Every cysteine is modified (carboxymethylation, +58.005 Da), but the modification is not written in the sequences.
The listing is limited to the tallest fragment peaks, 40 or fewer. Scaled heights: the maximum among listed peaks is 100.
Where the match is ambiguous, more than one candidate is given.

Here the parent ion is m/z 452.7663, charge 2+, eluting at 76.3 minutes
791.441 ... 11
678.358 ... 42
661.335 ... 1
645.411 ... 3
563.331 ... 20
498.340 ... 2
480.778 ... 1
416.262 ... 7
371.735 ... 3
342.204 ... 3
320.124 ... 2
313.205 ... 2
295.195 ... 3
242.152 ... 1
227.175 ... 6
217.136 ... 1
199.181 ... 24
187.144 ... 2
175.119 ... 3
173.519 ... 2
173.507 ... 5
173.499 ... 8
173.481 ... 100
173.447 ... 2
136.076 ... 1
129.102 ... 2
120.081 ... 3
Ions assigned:
* 175.119 = y1+
* 416.262 = y4+
* 563.331 = y5+
* 678.358 = y6+
* 791.441 = y7+
* 227.175 = b2+
* 342.204 = b3+
* 661.335 = y6-NH3+
* 199.181 = a2+
* 242.152 = internal-GLA
* 320.124 = internal-DFG
* 120.081 = imm F
Assignment: LIDFGLAR
Match confidence: good
Lower-ranked matches: ILDFGLAR (speculative)
These differ only by I and L, which have the same mass.
Mods: none | Elemental formula: C42H69N11O11 | Calculated monoisotopic mass: 903.5178 Da | Precursor mass error: +0.3 ppm | Backbone bonds with an ion: 5 of 7 | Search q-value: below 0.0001 | Precursor neutral mass: 903.518 Da

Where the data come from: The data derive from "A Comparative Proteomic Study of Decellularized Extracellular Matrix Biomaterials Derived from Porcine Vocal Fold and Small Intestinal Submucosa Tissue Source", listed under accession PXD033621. Organism of origin: Sus scrofa. Protease: trypsin. The experiment used Orbitrap Fusion as its mass spectrometer.